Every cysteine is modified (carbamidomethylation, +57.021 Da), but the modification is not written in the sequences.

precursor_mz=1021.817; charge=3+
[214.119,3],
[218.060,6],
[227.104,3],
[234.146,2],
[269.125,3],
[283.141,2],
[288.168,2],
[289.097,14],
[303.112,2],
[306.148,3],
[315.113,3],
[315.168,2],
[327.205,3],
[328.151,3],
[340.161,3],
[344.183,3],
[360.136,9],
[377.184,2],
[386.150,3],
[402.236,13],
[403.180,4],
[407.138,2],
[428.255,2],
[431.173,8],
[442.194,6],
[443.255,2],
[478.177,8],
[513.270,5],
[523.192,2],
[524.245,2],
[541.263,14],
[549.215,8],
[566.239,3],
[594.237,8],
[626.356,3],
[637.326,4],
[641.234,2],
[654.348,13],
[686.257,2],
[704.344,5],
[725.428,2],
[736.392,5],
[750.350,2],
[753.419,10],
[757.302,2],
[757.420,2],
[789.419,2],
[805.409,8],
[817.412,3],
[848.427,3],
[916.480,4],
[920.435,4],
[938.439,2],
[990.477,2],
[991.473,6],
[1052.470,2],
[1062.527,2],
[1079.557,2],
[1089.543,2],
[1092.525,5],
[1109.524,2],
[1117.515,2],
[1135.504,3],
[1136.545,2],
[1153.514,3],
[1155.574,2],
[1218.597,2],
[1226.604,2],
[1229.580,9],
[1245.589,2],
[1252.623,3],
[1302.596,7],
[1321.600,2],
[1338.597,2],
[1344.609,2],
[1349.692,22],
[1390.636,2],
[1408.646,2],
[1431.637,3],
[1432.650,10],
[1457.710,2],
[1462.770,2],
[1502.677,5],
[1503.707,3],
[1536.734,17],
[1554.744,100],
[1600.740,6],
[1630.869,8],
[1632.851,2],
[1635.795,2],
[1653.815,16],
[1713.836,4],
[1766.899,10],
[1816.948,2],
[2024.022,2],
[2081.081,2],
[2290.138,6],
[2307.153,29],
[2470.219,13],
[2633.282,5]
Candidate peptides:
1) GCAAAYYPETNVLVPLDHTADTSNTPASK (confidence 0.99)
Calculated mass: 3062.4291 Da; Species: Streptomyces rimosus; Neutral mass: 3062.429 Da; Order not shown by the fragments: P8-V12, P15-L16, T22-T25, P26-A27, S28-K29
Fragment matches:
* 1554.744 = y(15)
* 2307.153 = y(22)
* 1536.734 = y(15)-18
* 1653.815 = y(16)
* 289.097 = b(3)
* 541.263 = int PETNV
* 654.348 = int PETNVL
* 2470.219 = y(23)
* 402.236 = y(4)
* 1766.899 = y(17)
* 1229.580 = y(12)
* 360.136 = b(4)
* 431.173 = b(5)
* 594.237 = b(6)
* 805.409 = y(8)
* 442.194 = int PETN
* 218.060 = b(2)
* 2290.138 = y(22)-17
* 991.473 = y(10)
* 1092.525 = y(11)
* 2633.282 = y(24)
* 403.180 = a(5)
* 920.435 = y(9)
* 566.239 = a(6)
* 328.151 = int PET
* 227.104 = int PE
* 1503.707 = y(28)^2
* 306.148 = int AAY
* 327.205 = int NVL
* 214.119 = int NV
* 1344.609 = y(13)
* 234.146 = y(2)
* 377.184 = int AAAY
* 303.112 = int CAA
* 1226.604 = y(23)-18^2
* 757.302 = b(7)
* 315.168 = int TNV
* 428.255 = int TNVL
* 1635.795 = y(16)-18

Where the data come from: The origin of the sample is Streptomyces rimosus subsp. rimosus. Recorded for this sample: material: cells. Peptides were generated by digestion with trypsin. Recorded on Q Exactive HF. The software merged each recognised isotope cluster into one peak at charge 1.